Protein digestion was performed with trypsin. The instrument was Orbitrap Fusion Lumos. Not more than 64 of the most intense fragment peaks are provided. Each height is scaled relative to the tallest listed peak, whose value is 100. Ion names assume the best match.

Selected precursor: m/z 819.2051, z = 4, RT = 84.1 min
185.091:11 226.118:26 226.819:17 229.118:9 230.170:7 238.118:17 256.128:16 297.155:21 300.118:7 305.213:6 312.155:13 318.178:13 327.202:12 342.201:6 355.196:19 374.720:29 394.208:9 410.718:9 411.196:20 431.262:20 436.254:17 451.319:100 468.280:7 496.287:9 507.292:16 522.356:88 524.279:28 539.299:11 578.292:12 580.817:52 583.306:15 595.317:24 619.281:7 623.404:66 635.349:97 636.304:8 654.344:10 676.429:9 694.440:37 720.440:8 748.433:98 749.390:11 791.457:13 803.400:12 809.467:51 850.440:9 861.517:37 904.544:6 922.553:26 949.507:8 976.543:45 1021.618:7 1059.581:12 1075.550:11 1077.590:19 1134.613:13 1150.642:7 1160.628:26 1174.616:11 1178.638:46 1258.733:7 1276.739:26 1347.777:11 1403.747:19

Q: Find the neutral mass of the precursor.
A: The expression (m/z − 1.00728) × 4 evaluates to 3272.791 Da.

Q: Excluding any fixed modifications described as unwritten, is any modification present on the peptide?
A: Yep: a TMTpro tag on the N-terminus and a TMTpro tag on K26.

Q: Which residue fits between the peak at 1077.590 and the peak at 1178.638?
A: The residue matching the gap of 101.048 is threonine (T), residue mass 101.048.

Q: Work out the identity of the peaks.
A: 451.319: y1, 748.433: b4, 635.349: b3, 522.356: y2, 623.404: y3, 809.467: y5, 1178.638: b8, 976.543: b6, 861.517: b5, 694.440: y4, 524.279: internal PAQNI, 922.553: y6, 1160.628: b8-18, 226.118: internal PQ, 1276.739: y10, 595.317: internal PAQNIA, 297.155: internal QPA, 411.196: internal PAQN, 1403.747: b10, 1077.590: b7, 355.196: internal PSAV, 238.118: internal APS-18, 436.254: b1, 507.292: b2, 256.128: internal APS, 583.306: internal PSAVID, 791.457: y5-18, 1059.581: b7-18, 1347.777: y11, 185.091: internal PS, 676.429: y4-18, 229.118: internal LD, 394.208: internal PQPA, 636.304: internal PQPAQN, 720.440: a4, 1258.733: y10-18, 468.280: internal PSAVI, 1150.642: a8, 1021.618: y7, 305.213: cleaved tag, 904.544: y6-18, 342.201: internal ILD

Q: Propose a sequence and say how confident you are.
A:
- (tmtpro)-MAQILDTTPQPAQNIAPSAVIDATAK(tmtpro), 0.99

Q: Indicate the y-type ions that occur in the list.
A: y1, y2, y3, y4, y5, y6, y7, y10 and y11.

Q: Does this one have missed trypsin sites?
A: Missed cleavages: none.

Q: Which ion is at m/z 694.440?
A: Peak m/z 694.440 -> y4: the last 4 residues (ATAK), charge 1+.

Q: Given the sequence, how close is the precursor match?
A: The computed m/z is 819.2057; the error is therefore -0.7 ppm.